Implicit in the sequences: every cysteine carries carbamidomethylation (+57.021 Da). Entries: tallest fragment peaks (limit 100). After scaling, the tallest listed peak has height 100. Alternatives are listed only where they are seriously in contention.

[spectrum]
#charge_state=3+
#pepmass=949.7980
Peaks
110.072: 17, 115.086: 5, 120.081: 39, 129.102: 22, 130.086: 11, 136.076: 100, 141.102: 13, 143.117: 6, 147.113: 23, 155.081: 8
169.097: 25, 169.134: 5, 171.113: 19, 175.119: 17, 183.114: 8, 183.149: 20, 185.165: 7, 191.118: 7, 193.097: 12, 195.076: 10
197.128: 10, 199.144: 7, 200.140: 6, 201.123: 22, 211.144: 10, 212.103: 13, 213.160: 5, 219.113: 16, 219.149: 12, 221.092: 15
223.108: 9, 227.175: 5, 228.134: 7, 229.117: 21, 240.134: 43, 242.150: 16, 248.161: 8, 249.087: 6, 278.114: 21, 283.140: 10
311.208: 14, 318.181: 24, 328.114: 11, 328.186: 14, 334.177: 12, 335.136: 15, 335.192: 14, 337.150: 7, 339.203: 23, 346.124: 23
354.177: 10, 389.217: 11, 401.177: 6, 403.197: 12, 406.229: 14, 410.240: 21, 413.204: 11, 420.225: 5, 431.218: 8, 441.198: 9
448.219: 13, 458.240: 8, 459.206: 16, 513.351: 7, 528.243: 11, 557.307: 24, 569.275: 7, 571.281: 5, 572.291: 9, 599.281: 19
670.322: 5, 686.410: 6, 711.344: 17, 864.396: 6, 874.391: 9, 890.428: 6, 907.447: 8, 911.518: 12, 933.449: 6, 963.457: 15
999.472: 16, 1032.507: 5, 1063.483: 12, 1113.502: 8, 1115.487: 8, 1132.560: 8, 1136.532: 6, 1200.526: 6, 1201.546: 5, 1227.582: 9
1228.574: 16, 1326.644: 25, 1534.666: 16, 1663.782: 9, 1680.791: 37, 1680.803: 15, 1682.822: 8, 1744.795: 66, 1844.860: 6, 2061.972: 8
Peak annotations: 147.11 y(1), 248.16 y(2), 335.19 y(3), 406.23 y(4), 171.11 b(2), 334.18 b(3), 448.22 b(4), 129.10 y(1)-H2O, 130.09 y(1)-NH3, 528.24 b(5)-NH3, 599.28 b(6)-NH3, 670.32 b(7)-NH3, 143.12 a(2), 420.23 a(4), 240.13 int. PAA, 242.15 int. AAV, 283.14 int. NPA, 318.18 int. VAF, 335.14 int. GYN, 339.20 int. PAAV, 354.18 int. NPAA, 389.22 int. AVAF, 410.24 int. PAAVA, 557.31 int. PAAVAF, 110.07 imm(H), 120.08 imm(F), 136.08 imm(Y)
Proposed peptide: IGYNPAAVAFVPISGWHGDN(+0.98)MLEASTK selected as M+1
Confidence: likely, 80%
Neutral mass: 2846.372 Da (M+1 peak)

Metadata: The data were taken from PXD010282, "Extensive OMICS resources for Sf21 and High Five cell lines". The study covers Spodoptera frugiperda and Trichoplusia ni. Conditions of this sample: strain: Sf21; material: cells; extract: tryptic peptides, high pH reversed-phase prefractionated; method: MaxQuant Andromeda peak list, HCD FTMS. Digest: trypsin. Fragment peaks have been charge-reduced to 1+ wherever their charge could be determined.